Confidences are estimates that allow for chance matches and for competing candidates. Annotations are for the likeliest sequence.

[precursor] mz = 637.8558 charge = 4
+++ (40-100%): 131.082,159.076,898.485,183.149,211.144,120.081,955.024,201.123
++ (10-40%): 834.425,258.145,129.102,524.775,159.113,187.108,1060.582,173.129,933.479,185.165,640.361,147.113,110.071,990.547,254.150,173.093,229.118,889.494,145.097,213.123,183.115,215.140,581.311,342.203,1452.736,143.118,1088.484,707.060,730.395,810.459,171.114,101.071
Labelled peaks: y1 (147.11); y9 (889.49); y10 (990.55); y18^2+ (898.49); y19^2+ (955.02); y21^3+ (707.06); b2 (159.08); b3 (258.15); b7 (640.36); b9 (810.46); y1-18 (129.10); y4-17^2+ (215.14); a2 (131.08); internal-AV-28 (143.12); internal-TA-28 (145.10); internal-SV-28 (159.11); internal-AV (171.11); internal-TA (173.09); internal-VT-28 (173.13); internal-VT-18 (183.12); internal-PI-28 (183.15); internal-SV (187.11); internal-VT (201.12); internal-PI (211.14); immonium H (110.07)
Candidate peptides:
1. SAVTAPIIGASKPN(deam)HLTDAVASLSVK | more likely than not

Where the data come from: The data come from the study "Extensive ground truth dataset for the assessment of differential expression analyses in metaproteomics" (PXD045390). Digest: trypsin. Peptides were fragmented with HCD and the spectra were recorded on Orbitrap Exploris 480.